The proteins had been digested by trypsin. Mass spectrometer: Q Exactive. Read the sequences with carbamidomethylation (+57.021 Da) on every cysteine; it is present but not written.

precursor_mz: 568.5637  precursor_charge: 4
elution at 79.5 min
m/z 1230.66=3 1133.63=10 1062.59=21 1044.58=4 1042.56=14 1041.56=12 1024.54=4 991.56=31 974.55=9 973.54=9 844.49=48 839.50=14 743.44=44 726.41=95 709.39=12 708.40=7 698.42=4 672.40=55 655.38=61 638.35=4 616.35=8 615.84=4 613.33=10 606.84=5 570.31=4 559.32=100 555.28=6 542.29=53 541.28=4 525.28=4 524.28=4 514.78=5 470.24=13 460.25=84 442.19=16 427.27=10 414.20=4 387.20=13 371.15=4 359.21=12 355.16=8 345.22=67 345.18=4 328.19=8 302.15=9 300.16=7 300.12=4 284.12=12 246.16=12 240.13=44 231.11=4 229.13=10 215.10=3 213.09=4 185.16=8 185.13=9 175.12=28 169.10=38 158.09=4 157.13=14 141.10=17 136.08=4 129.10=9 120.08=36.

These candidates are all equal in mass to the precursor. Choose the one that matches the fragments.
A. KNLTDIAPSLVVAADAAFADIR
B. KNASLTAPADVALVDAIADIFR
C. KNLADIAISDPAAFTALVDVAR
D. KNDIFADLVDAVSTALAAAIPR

Option: C; peptide: KNLADIAISDPAAFTALVDVAR. Matched b and y ions: 1 for A, 3 for B, 19 for C and 2 for D.

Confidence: very high
Ions assigned:
Imm-F: 120.08
internal PA-CO: 141.10
internal LA-CO: 157.13
y1-NH3: 158.09
internal PA: 169.10
y1: 175.12
internal LA: 185.13
internal DP: 213.09
internal VD: 215.10
y2-NH3: 229.13
internal PAA: 240.13
y2: 246.16
internal DPA: 284.12
internal SDP: 300.12
internal LAD: 300.16
b6++: 328.19
y3: 345.22
internal DPAA: 355.16
internal SDPA: 371.15
internal PAAF: 387.20
internal NLAD: 414.20
b4: 427.27
y4: 460.25
b5-H2O: 524.28
b5: 542.29
y5: 559.32
y12-H2O++: 606.84
y12++: 615.84
b6-NH3: 638.35
b6: 655.38
y6: 672.40
a7: 698.42
b7-H2O: 708.40
b7-NH3: 709.39
b7: 726.41
y7: 743.44
b8: 839.50
y8: 844.49
y9-H2O: 973.54
y9-H2O iso1: 974.55
y9: 991.56
b10: 1041.56
b10 iso1: 1042.56
y10-H2O: 1044.58
y10: 1062.59
y11: 1133.63